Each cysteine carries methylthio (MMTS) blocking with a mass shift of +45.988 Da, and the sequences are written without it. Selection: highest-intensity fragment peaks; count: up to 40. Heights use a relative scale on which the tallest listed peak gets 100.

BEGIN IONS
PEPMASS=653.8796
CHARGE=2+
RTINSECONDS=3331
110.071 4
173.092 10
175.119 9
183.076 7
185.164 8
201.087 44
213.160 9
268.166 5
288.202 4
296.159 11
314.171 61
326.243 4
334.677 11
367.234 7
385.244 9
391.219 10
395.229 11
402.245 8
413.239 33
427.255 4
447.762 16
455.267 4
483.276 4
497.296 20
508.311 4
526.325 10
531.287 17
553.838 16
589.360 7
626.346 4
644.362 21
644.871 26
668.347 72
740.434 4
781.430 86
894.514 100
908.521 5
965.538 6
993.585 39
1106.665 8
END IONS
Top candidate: EALVIIHENIR (99%)
Chemical formula: C58H99N17O17 | Monoisotopic mass: 1305.7405 Da | Intensity explained: 91% | Observed mass: 1305.745 Da | Order taken from the database: none
Ion assignments: 110.07 [immonium H], 173.09 [a2], 175.12 [y1], 183.08 [b2-H2O], 185.16 [internal LV-CO], 201.09 [b2], 213.16 [internal LV], 288.20 [y2], 296.16 [b3-H2O], 314.17 [b3], 326.24 [internal LVI], 334.68 [y5++], 385.24 [a4], 391.22 [y6++], 395.23 [b4-H2O], 402.25 [y3], 413.24 [b4], 447.76 [y7++], 497.30 [y8++], 508.31 [b5-H2O], 526.33 [b5], 531.29 [y4], 553.84 [y9++], 589.36 [y10++], 644.87 [precursor-H2O++], 668.35 [y5], 781.43 [y6], 894.51 [y7], 993.59 [y8], 1106.67 [y9]

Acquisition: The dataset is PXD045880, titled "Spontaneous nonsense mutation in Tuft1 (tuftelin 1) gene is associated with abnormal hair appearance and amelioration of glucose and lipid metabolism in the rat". The sample under study is from Rattus norvegicus. Sample conditions: strain: BXH6 recombinant inbred; material: liver; genotype: wild type. For digestion, trypsin was used. MS2 spectra: HCD, acquired on Orbitrap Exploris 480.